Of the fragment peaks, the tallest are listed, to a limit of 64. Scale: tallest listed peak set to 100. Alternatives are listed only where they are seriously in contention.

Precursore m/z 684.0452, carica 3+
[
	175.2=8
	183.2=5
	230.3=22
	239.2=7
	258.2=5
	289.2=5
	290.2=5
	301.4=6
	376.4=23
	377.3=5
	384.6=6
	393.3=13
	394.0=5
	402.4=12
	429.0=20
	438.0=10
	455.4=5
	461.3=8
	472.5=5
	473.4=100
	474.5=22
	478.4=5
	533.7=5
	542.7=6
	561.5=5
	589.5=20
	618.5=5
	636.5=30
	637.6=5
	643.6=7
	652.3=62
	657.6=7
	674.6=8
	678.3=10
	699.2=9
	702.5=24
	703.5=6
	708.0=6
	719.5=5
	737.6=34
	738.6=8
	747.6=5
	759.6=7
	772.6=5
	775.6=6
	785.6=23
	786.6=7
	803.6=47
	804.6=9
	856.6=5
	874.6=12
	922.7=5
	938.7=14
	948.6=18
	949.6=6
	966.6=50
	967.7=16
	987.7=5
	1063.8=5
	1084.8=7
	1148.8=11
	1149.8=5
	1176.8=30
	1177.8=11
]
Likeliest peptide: (tmt)-AC(cam)QLTYPLHTYPK(tmt) [high]
Mods: a TMT 6/10/11-plex tag on the N-terminus, carbamidomethylation on C2 and a TMT 6/10/11-plex tag on K13 | Error: +0.7 ppm | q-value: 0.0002 | Taxon: Homo sapiens | Neutral mass: 2049.114 Da
Peaks accounted for:
  301.4 b(1)
  376.4 y(1)
  377.3 y(1) iso1
  402.4 b(5)(2+)
  438.0 y(5)(2+)
  461.3 b(2)
  473.4 y(2)
  474.5 y(2) iso1
  561.5 a(3)
  589.5 b(3)
  618.5 y(3)-H2O
  636.5 y(3)
  637.6 y(3) iso1
  657.6 b(9)(2+)
  678.3 precursor-H2O(3+)
  699.2 b(10)-H2O(2+)
  702.5 b(4)
  703.5 b(4) iso1
  708.0 b(10)(2+)
  719.5 y(4)-H2O
  737.6 y(4)
  738.6 y(4) iso1
  775.6 a(5)
  785.6 b(5)-H2O
  803.6 b(5)
  804.6 b(5) iso1
  856.6 y(5)-H2O
  874.6 y(5)
  938.7 a(6)
  948.6 b(6)-H2O
  966.6 b(6)
  967.7 b(6) iso1
  987.7 y(6)
  1063.8 b(7)
  1084.8 y(7)
  1148.8 a(8)
  1176.8 b(8)
  1177.8 b(8) iso1

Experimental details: This one is from Homo sapiens. The proteins underwent trypsin digestion. Measured on Orbitrap Fusion (HCD). MS2 resolution: low (0.5 m/z tolerance).